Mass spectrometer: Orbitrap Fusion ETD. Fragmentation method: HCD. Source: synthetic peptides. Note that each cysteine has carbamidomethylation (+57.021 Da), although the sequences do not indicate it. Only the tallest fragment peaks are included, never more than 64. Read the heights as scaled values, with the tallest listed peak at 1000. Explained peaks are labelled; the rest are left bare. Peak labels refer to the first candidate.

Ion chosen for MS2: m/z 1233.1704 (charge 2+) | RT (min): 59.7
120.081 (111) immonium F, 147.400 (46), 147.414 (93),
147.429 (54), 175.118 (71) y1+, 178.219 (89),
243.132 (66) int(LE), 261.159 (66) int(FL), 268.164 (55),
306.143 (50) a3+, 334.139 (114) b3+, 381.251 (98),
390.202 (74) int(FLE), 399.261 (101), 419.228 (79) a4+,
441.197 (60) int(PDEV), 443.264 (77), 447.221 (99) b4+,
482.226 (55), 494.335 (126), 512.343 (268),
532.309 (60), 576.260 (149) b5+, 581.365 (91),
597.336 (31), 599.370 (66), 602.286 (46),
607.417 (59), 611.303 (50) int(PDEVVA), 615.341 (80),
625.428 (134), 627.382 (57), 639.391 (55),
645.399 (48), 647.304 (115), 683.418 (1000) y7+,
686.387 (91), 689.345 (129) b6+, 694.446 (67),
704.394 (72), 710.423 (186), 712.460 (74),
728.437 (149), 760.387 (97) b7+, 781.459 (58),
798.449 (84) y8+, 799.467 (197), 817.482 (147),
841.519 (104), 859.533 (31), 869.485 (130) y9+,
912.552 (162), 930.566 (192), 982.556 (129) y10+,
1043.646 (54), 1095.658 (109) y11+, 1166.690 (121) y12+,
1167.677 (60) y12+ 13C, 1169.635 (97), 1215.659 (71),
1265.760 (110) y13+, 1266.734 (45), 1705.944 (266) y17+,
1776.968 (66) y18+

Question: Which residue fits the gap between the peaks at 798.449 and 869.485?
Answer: For a gap of 71.036, the match is alanine (A), with residue mass 71.037.

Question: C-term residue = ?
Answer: R (arginine).

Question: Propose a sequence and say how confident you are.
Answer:
* ADFLELAPDEVVALLADPALGVAR [0.99]

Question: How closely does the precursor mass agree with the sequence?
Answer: By calculation the m/z is 1233.1679, which means an error of +2.0 ppm.